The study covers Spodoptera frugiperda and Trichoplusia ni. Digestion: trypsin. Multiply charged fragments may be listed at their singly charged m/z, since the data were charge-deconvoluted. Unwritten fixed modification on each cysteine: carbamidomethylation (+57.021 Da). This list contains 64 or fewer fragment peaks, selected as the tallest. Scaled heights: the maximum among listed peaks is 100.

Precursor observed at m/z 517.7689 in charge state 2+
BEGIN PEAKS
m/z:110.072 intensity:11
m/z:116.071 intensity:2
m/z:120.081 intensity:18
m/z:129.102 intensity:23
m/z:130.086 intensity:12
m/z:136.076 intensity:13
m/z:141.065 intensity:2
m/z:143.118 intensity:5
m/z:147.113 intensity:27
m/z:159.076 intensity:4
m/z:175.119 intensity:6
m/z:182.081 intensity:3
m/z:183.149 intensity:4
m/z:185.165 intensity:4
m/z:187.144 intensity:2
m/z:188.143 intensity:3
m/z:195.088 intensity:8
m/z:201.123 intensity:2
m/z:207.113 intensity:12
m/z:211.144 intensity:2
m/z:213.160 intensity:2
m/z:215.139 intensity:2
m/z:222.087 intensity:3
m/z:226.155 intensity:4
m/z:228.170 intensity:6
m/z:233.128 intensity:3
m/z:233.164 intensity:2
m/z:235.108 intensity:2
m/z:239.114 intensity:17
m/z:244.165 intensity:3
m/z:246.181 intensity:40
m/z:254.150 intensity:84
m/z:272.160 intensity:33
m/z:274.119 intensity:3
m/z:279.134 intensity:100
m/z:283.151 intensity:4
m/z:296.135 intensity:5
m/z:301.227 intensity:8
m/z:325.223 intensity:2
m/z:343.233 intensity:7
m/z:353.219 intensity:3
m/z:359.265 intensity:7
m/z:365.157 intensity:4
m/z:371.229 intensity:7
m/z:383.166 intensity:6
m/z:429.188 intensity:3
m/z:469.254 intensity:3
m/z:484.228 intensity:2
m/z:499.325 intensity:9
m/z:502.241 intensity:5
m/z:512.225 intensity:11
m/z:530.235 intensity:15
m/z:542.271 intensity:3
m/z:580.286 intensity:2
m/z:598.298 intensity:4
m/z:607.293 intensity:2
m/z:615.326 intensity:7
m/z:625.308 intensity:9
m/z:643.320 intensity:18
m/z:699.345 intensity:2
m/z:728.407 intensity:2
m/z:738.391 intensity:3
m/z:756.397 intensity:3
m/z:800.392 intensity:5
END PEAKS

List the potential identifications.
THGSFILPY, 99%

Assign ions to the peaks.
  110.072 imm H
  120.081 imm F
  136.076 imm Y
  182.081 y(1)
  239.114 b(2)
  279.134 y(2)
  296.135 b(3)
  365.157 b(4)-H2O
  383.166 b(4)
  429.188 internal HGSF
  502.241 a(5)
  512.225 b(5)-H2O
  530.235 b(5)
  615.326 a(6)
  625.308 b(6)-H2O
  643.320 b(6)
  728.407 a(7)
  738.391 b(7)-H2O
  756.397 b(7)

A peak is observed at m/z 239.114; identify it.
At m/z 239.114 the ion is b(2), which denotes the first 2 residues (TH), charge 1+.

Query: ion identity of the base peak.
The peak at m/z 279.134 is the ion y(2), which here means the last 2 residues (PY), charge 1+.